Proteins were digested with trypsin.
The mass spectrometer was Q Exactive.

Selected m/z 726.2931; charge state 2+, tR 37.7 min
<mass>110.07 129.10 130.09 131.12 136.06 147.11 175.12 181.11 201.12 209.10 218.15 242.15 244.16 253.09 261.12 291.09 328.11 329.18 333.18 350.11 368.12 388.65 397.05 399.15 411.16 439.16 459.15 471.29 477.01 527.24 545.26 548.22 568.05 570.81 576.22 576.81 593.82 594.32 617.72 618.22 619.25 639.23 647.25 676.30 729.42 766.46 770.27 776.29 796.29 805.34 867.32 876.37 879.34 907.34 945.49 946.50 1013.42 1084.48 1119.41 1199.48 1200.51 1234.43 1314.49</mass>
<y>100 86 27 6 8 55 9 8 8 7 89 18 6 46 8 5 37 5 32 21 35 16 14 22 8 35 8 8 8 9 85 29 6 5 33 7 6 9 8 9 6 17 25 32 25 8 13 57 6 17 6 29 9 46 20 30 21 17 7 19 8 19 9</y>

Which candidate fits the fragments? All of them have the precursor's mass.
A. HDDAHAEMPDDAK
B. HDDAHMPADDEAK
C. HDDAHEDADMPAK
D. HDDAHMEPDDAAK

A, which is HDDAHAEMPDDAK.

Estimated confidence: 0.99
Fragment matches:
147.11	y1
218.15	y2
333.18	y3
545.26	y5
676.30	y6
805.34	y7
876.37	y8
1013.42	y9
1084.48	y10
1199.48	y11
253.09	b2
368.12	b3
439.16	b4
576.22	b5
647.25	b6
776.29	b7
388.65	b7++
907.34	b8
1119.41	b10
1234.43	b11
617.72	b11++
129.10	y1-H2O
130.09	y1-NH3
201.12	y2-NH3
527.24	y5-H2O
350.11	b3-H2O
411.16	a4
548.22	a5
619.25	a6
879.34	a8
181.11	int. AH-CO
209.10	int. AH
328.11	int. PDD
399.15	int. PDDA
459.15	int. MPDD
110.07	Imm-H
618.22	b11++ 13C